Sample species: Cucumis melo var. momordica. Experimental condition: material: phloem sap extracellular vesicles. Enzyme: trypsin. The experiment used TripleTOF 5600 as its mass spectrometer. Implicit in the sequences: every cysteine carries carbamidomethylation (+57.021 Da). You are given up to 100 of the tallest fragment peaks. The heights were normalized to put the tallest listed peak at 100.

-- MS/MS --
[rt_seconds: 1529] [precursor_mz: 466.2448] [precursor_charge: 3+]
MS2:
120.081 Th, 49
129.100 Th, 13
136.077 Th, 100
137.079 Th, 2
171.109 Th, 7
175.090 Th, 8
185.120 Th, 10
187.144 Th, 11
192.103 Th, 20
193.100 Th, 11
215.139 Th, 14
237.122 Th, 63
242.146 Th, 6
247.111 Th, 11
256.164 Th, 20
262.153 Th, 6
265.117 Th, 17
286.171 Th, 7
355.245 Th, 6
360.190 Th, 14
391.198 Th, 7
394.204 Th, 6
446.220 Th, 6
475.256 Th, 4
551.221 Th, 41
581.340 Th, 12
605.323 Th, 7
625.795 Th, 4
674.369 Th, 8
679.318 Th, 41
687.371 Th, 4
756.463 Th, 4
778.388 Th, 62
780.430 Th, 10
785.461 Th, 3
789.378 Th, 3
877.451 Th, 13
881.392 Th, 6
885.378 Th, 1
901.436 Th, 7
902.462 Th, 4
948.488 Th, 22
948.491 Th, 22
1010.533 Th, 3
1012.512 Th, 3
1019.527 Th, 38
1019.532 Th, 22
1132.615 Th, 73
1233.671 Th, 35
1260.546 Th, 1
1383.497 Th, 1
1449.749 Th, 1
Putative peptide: YTLAAVVKCESR - confident
Modified residues: only the fixed ones | Molecular formula: C60H101N17O19S | Monoisotopic mass: 1395.7180 Da | Backbone bonds with an ion: 10 of 11 | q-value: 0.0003 | From protein: Cysteine proteinase inhibitor 1 (E5676_scaffold202G002010, A0A5A7SH83) | Protein positions: 38-49 | Observed mass: 1395.713 Da | Stretches of unproven order: S11-R12
Assignments: 136.08 (immonium Y), 1132.62 (y10), 237.12 (a2), 778.39 (y6), 679.32 (y5), 551.22 (y4), 1233.67 (y11), 948.49 (y8), 1019.53 (y9), 256.16 (internal-LAA), 265.12 (b2), 360.19 (b3-18), 215.14 (internal-TL), 877.45 (y7), 187.14 (internal-TL-28), 247.11 (b2-18), 391.20 (y3), 262.15 (y2), 137.08 (immonium Y isotope)